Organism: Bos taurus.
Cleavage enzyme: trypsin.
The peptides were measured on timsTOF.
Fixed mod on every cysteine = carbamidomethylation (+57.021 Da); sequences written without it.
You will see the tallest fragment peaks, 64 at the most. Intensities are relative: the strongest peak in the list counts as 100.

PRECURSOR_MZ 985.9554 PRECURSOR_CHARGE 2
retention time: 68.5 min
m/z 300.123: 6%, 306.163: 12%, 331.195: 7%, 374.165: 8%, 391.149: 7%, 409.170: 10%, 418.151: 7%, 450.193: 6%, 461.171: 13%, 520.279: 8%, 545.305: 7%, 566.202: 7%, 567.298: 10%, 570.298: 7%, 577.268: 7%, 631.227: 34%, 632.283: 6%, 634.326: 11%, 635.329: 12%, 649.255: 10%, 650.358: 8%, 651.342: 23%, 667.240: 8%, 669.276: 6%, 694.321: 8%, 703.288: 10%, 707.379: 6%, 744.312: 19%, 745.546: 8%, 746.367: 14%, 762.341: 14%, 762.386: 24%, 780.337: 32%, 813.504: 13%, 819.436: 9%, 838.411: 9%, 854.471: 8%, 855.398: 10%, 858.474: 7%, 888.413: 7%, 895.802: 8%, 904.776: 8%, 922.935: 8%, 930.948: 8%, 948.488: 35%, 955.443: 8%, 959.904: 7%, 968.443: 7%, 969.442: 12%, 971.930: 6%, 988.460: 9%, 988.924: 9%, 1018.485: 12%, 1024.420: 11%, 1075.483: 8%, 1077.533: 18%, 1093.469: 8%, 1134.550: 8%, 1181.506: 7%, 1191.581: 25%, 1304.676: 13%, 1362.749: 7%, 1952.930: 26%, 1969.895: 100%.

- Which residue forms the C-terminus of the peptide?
  R (arginine).

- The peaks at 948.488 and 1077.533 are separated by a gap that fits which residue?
  The separation is 129.045, consistent with glutamate (E) at residue mass 129.043.

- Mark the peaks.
  y(2) at 306.163, y(5) at 634.326, y(6) at 762.386, y(8) at 948.488, y(9) at 1077.533, y(10) at 1191.581, y(11) at 1304.676, b(5) at 566.202, b(7) at 780.337, b(4)-H2O at 461.171, b(6)-H2O at 649.255, b(7)-H2O at 762.341

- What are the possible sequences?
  {"EFDSSTLNESVQNTIMR": "99%"}

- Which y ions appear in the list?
  y2, y5, y6, y8, y9, y10 and y11.

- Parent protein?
  Protein YIPF6 (YIPF6, A6QLC6), residues 48 to 64.

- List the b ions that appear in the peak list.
  b5 and b7.